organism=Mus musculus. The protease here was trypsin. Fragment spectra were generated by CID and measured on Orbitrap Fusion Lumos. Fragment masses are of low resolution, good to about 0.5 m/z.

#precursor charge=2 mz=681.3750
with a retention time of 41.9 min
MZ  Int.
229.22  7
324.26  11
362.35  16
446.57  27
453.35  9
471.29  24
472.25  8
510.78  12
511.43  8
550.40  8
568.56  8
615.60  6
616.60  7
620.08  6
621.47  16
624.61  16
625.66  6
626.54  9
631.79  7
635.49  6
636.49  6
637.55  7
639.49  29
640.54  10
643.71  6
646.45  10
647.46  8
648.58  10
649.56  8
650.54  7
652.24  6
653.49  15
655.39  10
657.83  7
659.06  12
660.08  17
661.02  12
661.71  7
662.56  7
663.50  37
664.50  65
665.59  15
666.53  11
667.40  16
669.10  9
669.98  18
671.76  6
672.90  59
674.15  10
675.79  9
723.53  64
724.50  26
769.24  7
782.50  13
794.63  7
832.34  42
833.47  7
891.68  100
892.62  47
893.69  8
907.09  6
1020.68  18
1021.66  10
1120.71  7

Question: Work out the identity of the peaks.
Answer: 626.54 (y6), 723.53 (y7 +P), 362.35 (y7^2+), 794.63 (y8 +A), 891.68 (y9 +P), 446.57 (y9^2+), 1020.68 (y10 +E), 471.29 (b4), 639.49 (b6 +PA), 324.26 (b3-H2O), 453.35 (b4-H2O), 550.40 (b5-H2O), 621.47 (b6-H2O), 640.54 (b6 isotope), 724.50 (y7 isotope), 892.62 (y9 isotope), 1021.66 (y10 isotope)

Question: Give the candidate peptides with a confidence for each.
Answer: ELVEPAPPGPLSR
Certainty: 99%
Alternatives: none found